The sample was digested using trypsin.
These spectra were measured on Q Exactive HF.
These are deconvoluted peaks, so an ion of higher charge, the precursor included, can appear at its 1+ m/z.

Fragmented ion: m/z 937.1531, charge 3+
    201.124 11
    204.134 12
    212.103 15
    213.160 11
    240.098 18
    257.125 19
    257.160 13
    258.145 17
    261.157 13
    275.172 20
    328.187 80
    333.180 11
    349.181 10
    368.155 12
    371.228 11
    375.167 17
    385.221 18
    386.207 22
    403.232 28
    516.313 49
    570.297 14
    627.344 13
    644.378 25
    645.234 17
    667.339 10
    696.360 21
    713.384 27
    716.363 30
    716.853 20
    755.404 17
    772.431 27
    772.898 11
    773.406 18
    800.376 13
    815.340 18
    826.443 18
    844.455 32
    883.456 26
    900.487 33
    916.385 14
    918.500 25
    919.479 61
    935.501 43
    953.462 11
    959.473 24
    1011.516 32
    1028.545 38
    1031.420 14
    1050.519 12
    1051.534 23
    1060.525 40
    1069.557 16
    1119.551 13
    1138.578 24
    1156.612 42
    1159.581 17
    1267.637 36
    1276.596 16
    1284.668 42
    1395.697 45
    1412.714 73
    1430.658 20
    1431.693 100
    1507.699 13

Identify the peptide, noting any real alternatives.
GIVTENVEQVNTIQQQQQQQLQQK
Conf.: confident

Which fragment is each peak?
201.124  int(VT)
213.160  int(IV)
257.125  int(QQ)
257.160  y2-H2O
258.145  y2-NH3
275.172  y2
371.228  b4
385.221  y3-H2O
386.207  y3-NH3
403.232  y3
516.313  y4
570.297  y9-NH3++
627.344  y5-NH3
644.378  y5
696.360  b7-NH3
713.384  b7
755.404  y6-NH3
772.431  y6
883.456  y7-NH3
900.487  y7
953.462  b9-NH3
1011.516  y8-NH3
1028.545  y8
1051.534  b10-H2O
1069.557  b10
1156.612  y9
1267.637  b12-NH3
1284.668  b12
1395.697  y11-NH3
1412.714  y11

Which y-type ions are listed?
y2, y3, y4, y5, y6, y7, y8, y9 and y11.

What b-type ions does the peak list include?
b4, b7, b10 and b12.

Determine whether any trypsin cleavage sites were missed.
Zero missed sites.